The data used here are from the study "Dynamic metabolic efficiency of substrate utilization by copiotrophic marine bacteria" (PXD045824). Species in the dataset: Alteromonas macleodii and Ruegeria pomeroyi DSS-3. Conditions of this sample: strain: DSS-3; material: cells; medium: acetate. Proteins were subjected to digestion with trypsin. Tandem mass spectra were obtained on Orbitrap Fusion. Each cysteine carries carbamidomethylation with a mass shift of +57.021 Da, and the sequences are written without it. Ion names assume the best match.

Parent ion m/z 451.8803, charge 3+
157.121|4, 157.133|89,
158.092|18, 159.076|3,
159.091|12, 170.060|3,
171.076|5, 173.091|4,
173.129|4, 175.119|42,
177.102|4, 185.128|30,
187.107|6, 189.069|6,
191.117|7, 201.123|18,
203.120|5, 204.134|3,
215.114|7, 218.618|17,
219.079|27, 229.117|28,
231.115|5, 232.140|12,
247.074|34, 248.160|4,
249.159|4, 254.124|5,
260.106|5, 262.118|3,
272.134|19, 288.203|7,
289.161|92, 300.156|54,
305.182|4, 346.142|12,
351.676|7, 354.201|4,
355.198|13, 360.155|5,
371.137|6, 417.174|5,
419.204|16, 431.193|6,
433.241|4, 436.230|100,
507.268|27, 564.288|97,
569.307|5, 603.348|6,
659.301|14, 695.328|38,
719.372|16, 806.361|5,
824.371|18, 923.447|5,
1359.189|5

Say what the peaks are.
m/z 175.119: y1
m/z 232.140: y2
m/z 289.161: y3
m/z 436.230: y4
m/z 218.618: y4^2+
m/z 507.268: y5
m/z 564.288: y6
m/z 695.328: y7
m/z 824.371: y8
m/z 923.447: y9
m/z 185.128: b2
m/z 300.156: b3
m/z 431.193: b4
m/z 659.301: b6
m/z 158.092: y1-NH3
m/z 215.114: y2-NH3
m/z 272.134: y3-NH3
m/z 419.204: y4-NH3
m/z 806.361: y8-H2O
m/z 157.133: a2
m/z 189.069: int MG
m/z 201.123: int LD-CO
m/z 203.120: int MV-CO
m/z 219.079: int DM-CO
m/z 229.117: int LD
m/z 231.115: int MV
m/z 247.074: int DM
m/z 260.106: int MGA
m/z 262.118: int FGG
m/z 346.142: int DMV
m/z 360.155: int LDM

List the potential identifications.
* ALDMVEMGAFGGR	high, 99%

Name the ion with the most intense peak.
The ion at m/z 436.230 is y4, corresponding to the last 4 residues (FGGR), charge 1+.

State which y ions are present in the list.
y1, y2, y3, y4, y5, y6, y7, y8 and y9.

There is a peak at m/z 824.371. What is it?
The ion at m/z 824.371 is y8, corresponding to the last 8 residues (EMGAFGGR), charge 1+.